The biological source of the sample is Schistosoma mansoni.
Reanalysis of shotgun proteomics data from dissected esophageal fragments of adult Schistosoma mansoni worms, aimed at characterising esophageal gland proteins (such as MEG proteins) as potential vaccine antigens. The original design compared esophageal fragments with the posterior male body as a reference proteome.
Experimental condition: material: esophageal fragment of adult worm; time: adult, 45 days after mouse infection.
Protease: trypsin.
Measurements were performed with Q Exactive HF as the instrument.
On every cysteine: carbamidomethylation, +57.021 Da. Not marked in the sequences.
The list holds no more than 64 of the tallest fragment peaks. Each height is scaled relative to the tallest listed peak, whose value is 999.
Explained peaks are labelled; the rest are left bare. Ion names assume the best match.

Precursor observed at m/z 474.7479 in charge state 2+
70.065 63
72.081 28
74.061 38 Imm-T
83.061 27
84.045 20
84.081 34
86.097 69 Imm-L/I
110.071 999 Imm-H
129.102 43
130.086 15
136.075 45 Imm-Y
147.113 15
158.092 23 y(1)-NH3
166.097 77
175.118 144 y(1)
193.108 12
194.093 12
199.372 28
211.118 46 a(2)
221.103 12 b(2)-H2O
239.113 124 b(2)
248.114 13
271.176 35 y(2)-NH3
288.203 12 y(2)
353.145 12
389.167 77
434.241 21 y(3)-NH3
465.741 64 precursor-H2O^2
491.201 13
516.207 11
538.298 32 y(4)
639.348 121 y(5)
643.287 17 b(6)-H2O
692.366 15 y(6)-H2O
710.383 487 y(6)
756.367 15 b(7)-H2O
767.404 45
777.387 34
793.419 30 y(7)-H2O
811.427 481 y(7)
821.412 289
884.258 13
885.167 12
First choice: HTATSYLR (0.99)
Mods: none
Elemental formula: C41H65N13O13
Calculated monoisotopic mass: 947.4825 Da
Bonds covered: 6 of 7
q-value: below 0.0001
Protein match: Vacuolar assembly/sorting protein D1D2-like protein (Q15EU1)
Location: 57-64
Organism: Schistosoma mansoni
Measured neutral mass: 947.481 Da
Residues the ladder does not order: S5-Y6